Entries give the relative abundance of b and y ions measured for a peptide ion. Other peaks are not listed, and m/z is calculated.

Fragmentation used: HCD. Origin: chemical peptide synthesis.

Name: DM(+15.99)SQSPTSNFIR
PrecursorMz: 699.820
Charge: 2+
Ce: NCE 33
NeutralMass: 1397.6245
mz_array: [175.119, 263.070, 288.203, 350.102, 417.727, 435.271, 461.243, 478.160, 549.314, 565.192, 636.346, 737.394, 834.447, 921.479, 1049.537, 1136.569]
intensity_array: [178, 408, 42, 102, 39, 31, 12, 37, 44, 42, 83, 70, 999, 744, 169, 482]
annotation: ["y(1)", "b(2)", "y(2)", "b(3)", "y(7)^2+", "y(3)", "y(8)^2+", "b(4)", "y(4)", "b(5)", "y(5)", "y(6)", "y(7)", "y(8)", "y(9)", "y(10)"]

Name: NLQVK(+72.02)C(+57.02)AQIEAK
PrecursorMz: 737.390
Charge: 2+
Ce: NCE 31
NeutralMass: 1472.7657
mz_array: [147.113, 218.150, 228.134, 347.193, 356.193, 455.261, 460.277, 507.755, 588.335, 623.827, 655.377, 659.372, 1014.504]
intensity_array: [225, 422, 707, 304, 999, 227, 262, 11, 165, 8, 56, 344, 2]
annotation: ["y(1)", "y(2)", "b(2)", "y(3)", "b(3)", "b(4)", "y(4)", "b(8)^2+", "y(5)", "y(10)^2+", "b(5)", "y(6)", "b(8)"]

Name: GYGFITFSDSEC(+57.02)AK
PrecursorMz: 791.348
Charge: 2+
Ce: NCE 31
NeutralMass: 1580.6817
mz_array: [147.113, 218.150, 221.092, 278.114, 378.181, 425.182, 507.223, 522.719, 538.266, 579.261, 594.255, 639.314, 709.282, 786.382, 796.314, 943.383, 988.441, 1044.430, 1157.514, 1304.583, 1361.604]
intensity_array: [150, 101, 419, 873, 371, 223, 111, 8, 38, 25, 262, 71, 137, 4, 494, 430, 3, 999, 455, 14, 60]
annotation: ["y(1)", "y(2)", "b(2)", "b(3)", "y(3)", "b(4)", "y(4)", "y(9)^2+", "b(5)", "y(10)^2+", "y(5)", "b(6)", "y(6)", "b(7)", "y(7)", "y(8)", "b(9)", "y(9)", "y(10)", "y(11)", "y(12)"]

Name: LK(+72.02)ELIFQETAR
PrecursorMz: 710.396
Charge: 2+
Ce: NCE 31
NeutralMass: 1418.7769
mz_array: [175.119, 246.156, 314.207, 347.204, 376.190, 443.250, 476.246, 489.274, 537.297, 556.334, 604.305, 623.340, 653.854, 669.418, 751.373, 816.487, 864.457, 977.541, 1106.584, 1306.700]
intensity_array: [86, 72, 659, 99, 4, 599, 98, 31, 2, 186, 128, 12, 61, 1, 822, 13, 423, 476, 999, 49]
annotation: ["y(1)", "y(2)", "b(2)", "y(3)", "y(6)^2+", "b(3)", "y(4)", "y(8)^2+", "b(8)^2+", "b(4)", "y(5)", "b(10)^2+", "y(10)^2+", "b(5)", "y(6)", "b(6)", "y(7)", "y(8)", "y(9)", "y(10)"]

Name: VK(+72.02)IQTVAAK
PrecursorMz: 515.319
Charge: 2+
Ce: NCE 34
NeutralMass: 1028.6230
mz_array: [147.113, 218.150, 289.187, 300.192, 388.255, 413.276, 442.266, 465.785, 489.303, 541.334, 617.362, 642.382, 730.446, 930.562]
intensity_array: [183, 113, 232, 524, 100, 72, 56, 124, 231, 17, 353, 29, 999, 283]
annotation: ["y(1)", "y(2)", "y(3)", "b(2)", "y(4)", "b(3)", "b(8)^2+", "y(8)^2+", "y(5)", "b(4)", "y(6)", "b(5)", "y(7)", "y(8)"]

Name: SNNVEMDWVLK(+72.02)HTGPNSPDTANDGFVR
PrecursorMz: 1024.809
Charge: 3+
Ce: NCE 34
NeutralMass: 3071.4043
mz_array: [175.119, 202.082, 274.187, 316.125, 415.194, 421.256, 478.277, 544.236, 546.259, 593.304, 675.277, 695.323, 707.347, 774.358, 778.384, 790.304, 842.887, 879.432, 942.945, 994.459, 999.487, 1049.022, 1091.512, 1142.061, 1178.544, 1199.575, 1265.095, 1292.587, 1329.616, 1389.639, 1446.661, 1449.654, 1547.708, 1684.767, 1884.883, 1997.968]
intensity_array: [276, 999, 50, 711, 242, 30, 927, 38, 19, 67, 26, 21, 121, 46, 134, 19, 217, 560, 108, 99, 118, 73, 567, 101, 204, 62, 37, 64, 107, 321, 547, 35, 424, 264, 59, 29]
annotation: ["y(1)", "b(2)", "y(2)", "b(3)", "b(4)", "y(3)", "y(4)", "b(5)", "y(10)^2+", "y(5)", "b(6)", "y(13)^2+", "y(6)", "y(15)^2+", "y(7)", "b(7)", "y(16)^2+", "y(8)", "y(17)^2+", "y(9)", "y(18)^2+", "y(19)^2+", "y(10)", "y(20)^2+", "y(11)", "y(21)^2+", "y(22)^2+", "y(12)", "y(23)^2+", "y(13)", "y(14)", "b(26)^2+", "y(15)", "y(16)", "y(17)", "y(18)"]

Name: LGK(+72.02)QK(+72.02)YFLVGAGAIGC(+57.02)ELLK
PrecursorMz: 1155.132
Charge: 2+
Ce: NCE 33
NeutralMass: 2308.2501
mz_array: [147.113, 171.113, 260.197, 371.229, 373.281, 499.287, 502.324, 699.404, 719.376, 862.467, 903.497, 960.518, 1009.535, 1088.577, 1122.619, 1221.688]
intensity_array: [192, 46, 191, 999, 141, 423, 198, 364, 322, 195, 107, 334, 255, 435, 142, 94]
annotation: ["y(1)", "b(2)", "y(2)", "b(3)", "y(3)", "b(4)", "y(4)", "b(5)", "y(6)", "b(6)", "y(8)", "y(9)", "b(7)", "y(11)", "b(8)", "b(9)"]

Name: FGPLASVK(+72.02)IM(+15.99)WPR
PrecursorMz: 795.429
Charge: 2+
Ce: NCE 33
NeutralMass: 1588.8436
mz_array: [175.119, 205.097, 272.172, 302.150, 415.234, 458.251, 486.271, 605.286, 693.384, 718.370, 918.487, 1017.555, 1104.587, 1175.624, 1288.708]
intensity_array: [329, 86, 309, 492, 167, 172, 159, 255, 102, 299, 558, 348, 977, 999, 209]
annotation: ["y(1)", "b(2)", "y(2)", "b(3)", "b(4)", "y(3)", "b(5)", "y(4)", "y(11)^2+", "y(5)", "y(6)", "y(7)", "y(8)", "y(9)", "y(10)"]

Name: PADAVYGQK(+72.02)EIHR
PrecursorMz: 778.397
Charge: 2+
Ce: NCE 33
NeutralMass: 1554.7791
mz_array: [169.097, 175.119, 284.124, 312.178, 355.161, 425.262, 454.230, 551.786, 554.305, 601.320, 617.293, 636.838, 691.341, 694.352, 729.870, 754.421, 882.479, 939.501, 1102.564, 1131.532, 1201.632, 1272.670, 1381.675, 1387.696, 1458.734]
intensity_array: [106, 185, 460, 93, 673, 70, 194, 55, 63, 16, 37, 31, 10, 36, 99, 84, 65, 648, 999, 16, 245, 141, 27, 170, 73]
annotation: ["b(2)", "y(1)", "b(3)", "y(2)", "b(4)", "y(3)", "b(5)", "y(8)^2+", "y(4)", "y(9)^2+", "b(6)", "y(10)^2+", "b(12)^2+", "y(11)^2+", "y(12)^2+", "y(5)", "y(6)", "y(7)", "y(8)", "b(10)", "y(9)", "y(10)", "b(12)", "y(11)", "y(12)"]

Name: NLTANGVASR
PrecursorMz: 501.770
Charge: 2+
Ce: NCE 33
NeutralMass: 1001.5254
mz_array: [175.119, 228.134, 262.151, 302.164, 329.182, 333.188, 432.257, 489.278, 603.321, 674.358, 775.406]
intensity_array: [137, 207, 18, 17, 43, 105, 39, 160, 408, 472, 999]
annotation: ["y(1)", "b(2)", "y(2)", "y(6)^2+", "b(3)", "y(3)", "y(4)", "y(5)", "y(6)", "y(7)", "y(8)"]

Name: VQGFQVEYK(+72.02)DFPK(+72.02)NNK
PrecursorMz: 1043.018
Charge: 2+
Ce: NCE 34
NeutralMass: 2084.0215
mz_array: [147.113, 228.134, 261.156, 285.156, 375.199, 432.224, 560.283, 575.315, 672.367, 819.436, 934.463, 1134.579, 1297.642, 1426.685, 1525.753]
intensity_array: [167, 373, 82, 269, 222, 129, 118, 77, 999, 370, 175, 127, 167, 204, 62]
annotation: ["y(1)", "b(2)", "y(2)", "b(3)", "y(3)", "b(4)", "b(5)", "y(4)", "y(5)", "y(6)", "y(7)", "y(8)", "y(9)", "y(10)", "y(11)"]

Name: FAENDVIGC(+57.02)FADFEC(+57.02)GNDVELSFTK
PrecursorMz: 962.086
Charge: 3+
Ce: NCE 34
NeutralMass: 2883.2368
mz_array: [147.113, 219.113, 248.160, 395.229, 482.261, 577.225, 595.345, 676.294, 724.388, 789.378, 823.456, 938.483, 1006.430, 1052.526, 1109.547, 1269.578, 1398.621, 1660.716, 1731.753]
intensity_array: [592, 384, 573, 405, 999, 318, 823, 256, 445, 256, 368, 302, 158, 342, 877, 690, 418, 220, 155]
annotation: ["y(1)", "b(2)", "y(2)", "y(3)", "y(4)", "b(5)", "y(5)", "b(6)", "y(6)", "b(7)", "y(7)", "y(8)", "b(9)", "y(9)", "y(10)", "y(11)", "y(12)", "y(14)", "y(15)"]

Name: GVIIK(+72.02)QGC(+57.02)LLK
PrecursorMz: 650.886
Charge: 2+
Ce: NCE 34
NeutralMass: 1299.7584
mz_array: [147.113, 157.097, 260.197, 270.181, 373.281, 383.265, 590.333]
intensity_array: [775, 381, 258, 999, 126, 106, 118]
annotation: ["y(1)", "b(2)", "y(2)", "b(3)", "y(3)", "b(4)", "y(5)"]

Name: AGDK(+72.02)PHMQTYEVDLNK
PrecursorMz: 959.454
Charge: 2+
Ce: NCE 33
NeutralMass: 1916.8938
mz_array: [129.066, 147.113, 244.093, 261.156, 374.240, 444.209, 489.267, 541.262, 588.335, 601.269, 665.790, 678.321, 689.327, 717.378, 737.853, 772.838, 809.361, 837.911, 880.441, 895.425, 937.420, 981.489, 1038.467, 1109.547, 1201.531, 1240.588, 1330.573, 1377.647, 1429.642, 1474.699, 1544.669, 1657.753, 1771.796]
intensity_array: [53, 445, 170, 999, 448, 282, 466, 52, 187, 70, 195, 390, 221, 133, 294, 63, 393, 72, 137, 142, 472, 205, 311, 191, 253, 284, 500, 125, 220, 372, 518, 115, 51]
annotation: ["b(2)", "y(1)", "b(3)", "y(2)", "y(3)", "b(4)", "y(4)", "b(5)", "y(5)", "b(10)^2+", "b(11)^2+", "b(6)", "y(11)^2+", "y(6)", "y(12)^2+", "b(13)^2+", "b(7)", "y(13)^2+", "y(7)", "y(14)^2+", "b(8)", "y(8)", "b(9)", "y(9)", "b(10)", "y(10)", "b(11)", "y(11)", "b(12)", "y(12)", "b(13)", "b(14)", "b(15)"]